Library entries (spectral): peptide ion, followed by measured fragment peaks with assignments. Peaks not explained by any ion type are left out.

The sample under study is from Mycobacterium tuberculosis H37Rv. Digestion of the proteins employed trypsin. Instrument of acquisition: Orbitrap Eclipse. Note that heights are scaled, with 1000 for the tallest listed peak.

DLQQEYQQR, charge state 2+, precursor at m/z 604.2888
[136.08, 308] imm(Y); [175.12, 328] y1; [201.12, 1000] a2; [229.12, 178] b2; [303.18, 200] y2
[357.18, 127] b3; [414.21, 97] y3-NH3; [431.24, 260] y3; [481.23, 444] y7-H2O²⁺; [594.30, 501] y4
[723.34, 611] y5; [834.38, 213] y6-NH3; [851.40, 858] y6; [962.44, 198] y7-NH3; [979.46, 261] y7
Confidence: 99%